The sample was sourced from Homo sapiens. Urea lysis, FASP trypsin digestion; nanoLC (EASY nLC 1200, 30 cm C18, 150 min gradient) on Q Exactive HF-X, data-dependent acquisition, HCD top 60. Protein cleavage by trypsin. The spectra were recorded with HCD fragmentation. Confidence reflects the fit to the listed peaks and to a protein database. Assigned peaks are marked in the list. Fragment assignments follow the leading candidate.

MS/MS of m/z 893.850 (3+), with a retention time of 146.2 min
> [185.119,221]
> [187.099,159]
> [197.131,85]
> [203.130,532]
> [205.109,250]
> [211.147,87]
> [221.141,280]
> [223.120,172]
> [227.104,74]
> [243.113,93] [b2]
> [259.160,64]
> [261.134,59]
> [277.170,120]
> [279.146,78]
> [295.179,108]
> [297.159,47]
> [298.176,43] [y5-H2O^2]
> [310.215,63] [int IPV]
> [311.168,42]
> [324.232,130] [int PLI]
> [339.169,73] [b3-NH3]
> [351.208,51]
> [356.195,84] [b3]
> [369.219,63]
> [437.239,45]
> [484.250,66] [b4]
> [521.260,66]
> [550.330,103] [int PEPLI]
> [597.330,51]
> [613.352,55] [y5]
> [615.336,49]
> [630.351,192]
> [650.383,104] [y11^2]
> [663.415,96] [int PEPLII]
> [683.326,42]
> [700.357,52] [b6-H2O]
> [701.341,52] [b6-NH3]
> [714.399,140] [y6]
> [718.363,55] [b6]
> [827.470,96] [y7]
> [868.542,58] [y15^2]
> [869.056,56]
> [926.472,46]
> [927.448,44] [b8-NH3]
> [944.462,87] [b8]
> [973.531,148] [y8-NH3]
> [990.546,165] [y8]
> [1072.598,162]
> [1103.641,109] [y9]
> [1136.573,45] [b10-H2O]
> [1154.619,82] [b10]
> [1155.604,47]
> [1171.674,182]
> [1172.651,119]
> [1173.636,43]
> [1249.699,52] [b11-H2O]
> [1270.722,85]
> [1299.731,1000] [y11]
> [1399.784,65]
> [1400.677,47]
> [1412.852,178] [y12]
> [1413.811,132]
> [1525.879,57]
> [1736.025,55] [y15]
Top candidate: QNLQSFPEPLIIPVLYLTSLTHR
Probability correct: 99%
Other candidates: none found
Chemical formula: C125H199N31O34
Calculated monoisotopic mass: 2678.4796 Da
Share of listed intensity explained: 46%
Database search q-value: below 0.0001
Protein's organism: Homo sapiens
Neutral mass: 2678.528 Da